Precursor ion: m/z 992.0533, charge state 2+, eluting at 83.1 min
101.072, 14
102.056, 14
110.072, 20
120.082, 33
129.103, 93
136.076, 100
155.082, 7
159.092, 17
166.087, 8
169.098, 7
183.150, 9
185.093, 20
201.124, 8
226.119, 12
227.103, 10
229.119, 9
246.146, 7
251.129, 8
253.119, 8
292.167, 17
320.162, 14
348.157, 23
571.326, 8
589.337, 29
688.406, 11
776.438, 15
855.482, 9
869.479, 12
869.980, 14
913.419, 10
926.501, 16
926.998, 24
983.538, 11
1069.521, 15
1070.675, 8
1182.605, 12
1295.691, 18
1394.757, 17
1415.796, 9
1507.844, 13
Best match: [+42.0106]-AAYKLVLIRHGESAWNL (99%)
Formula: C92H143N25O24 | Calculated mass: 1982.0738 Da | Cleavages seen: 11 of 16 | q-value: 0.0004 | Measured neutral mass: 1982.092 Da
Marked peaks:
101.072, 14 "?"
102.056, 14 "Imm-E"
110.072, 20 "Imm-H"
120.082, 33 "?"
129.103, 93 "?"
136.076, 100 "Imm-Y"
155.082, 7 "?"
159.092, 17 "Imm-W"
166.087, 8 "?"
169.098, 7 "?"
183.150, 9 "?"
185.093, 20 "b2"
201.124, 8 "?"
226.119, 12 "?"
227.103, 10 "?"
229.119, 9 "y2-NH3"
246.146, 7 "y2"
251.129, 8 "?"
253.119, 8 "?"
292.167, 17 "internal YK"
320.162, 14 "a3"
348.157, 23 "b3"
571.326, 8 "b5-H2O"
589.337, 29 "b5"
688.406, 11 "b6"
776.438, 15 "b14 2+"
855.482, 9 "?"
869.479, 12 "b15 2+"
869.980, 14 "b15 2+ isotope"
913.419, 10 "y8"
926.501, 16 "b16 2+"
926.998, 24 "b16 2+ isotope"
983.538, 11 "parent-NH3 2+"
1069.521, 15 "y9"
1070.675, 8 "b9"
1182.605, 12 "y10"
1295.691, 18 "y11"
1394.757, 17 "y12"
1415.796, 9 "?"
1507.844, 13 "y13"

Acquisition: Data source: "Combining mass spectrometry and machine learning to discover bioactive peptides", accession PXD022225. Organism of origin: Mus musculus. Conditions of this sample: material: brain; strain: C57BL/KS; genotype: Lepr db/+; health: lean control; time: age 15 weeks. A protease was not used on the sample before the peptides were measured. Acquired with HCD fragmentation.